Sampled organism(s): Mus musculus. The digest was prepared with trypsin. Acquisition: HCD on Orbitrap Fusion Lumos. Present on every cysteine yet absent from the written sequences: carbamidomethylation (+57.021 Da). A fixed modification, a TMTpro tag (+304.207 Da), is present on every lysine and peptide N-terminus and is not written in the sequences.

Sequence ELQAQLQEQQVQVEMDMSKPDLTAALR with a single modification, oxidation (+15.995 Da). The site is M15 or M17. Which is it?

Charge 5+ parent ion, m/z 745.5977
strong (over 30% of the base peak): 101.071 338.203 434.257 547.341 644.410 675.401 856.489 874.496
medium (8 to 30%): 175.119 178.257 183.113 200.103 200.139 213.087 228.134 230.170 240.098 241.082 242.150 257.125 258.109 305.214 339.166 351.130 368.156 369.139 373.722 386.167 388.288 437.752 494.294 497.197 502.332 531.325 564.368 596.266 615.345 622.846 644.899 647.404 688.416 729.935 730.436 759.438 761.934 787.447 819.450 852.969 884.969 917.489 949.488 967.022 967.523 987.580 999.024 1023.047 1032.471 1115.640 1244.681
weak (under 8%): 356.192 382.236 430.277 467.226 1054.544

Modified at M17: ELQAQLQEQQVQVEMDM(ox)SKPDLTAALR. Take y11++ at 761.934 and y12++ at 819.450: this evidence fits M17 and not M15.

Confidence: 98%
Fragment assignments: Q immonium 101.071, y1 175.119, internal-QA 200.103, internal-QV-CO 200.139, internal-PD 213.087, internal-QV 228.134, internal-QE-H2O 240.098, internal-LQ 242.150, internal-QQ 257.125, internal-QE 258.109, cleaved tag 305.214, internal-QQV 356.192, internal-QEQ-H2O 368.156, internal-QEQ 386.167, y4 430.277, b1 434.257, y5 531.325, b2 547.341, y6 644.410, y9++ 644.899, a3 647.404, b3 675.401, y10++ 688.416, y11-CH4SO++ 729.935, y11-CH4SO++ iso1 730.436, y7 759.438, y11++ 761.934, y12-CH4SO++ 787.447, y12++ 819.450, y13-CH4SO++ 852.969, y8 856.489, b5 874.496, y13++ 884.969, y14-CH4SO++ 917.489, y14++ 949.488, y15-CH4SO++ 967.022, y15-CH4SO++ iso1 967.523, b6 987.580, y15++ 999.024, y16-NH3++ 1054.544, b7 1115.640, b8 1244.681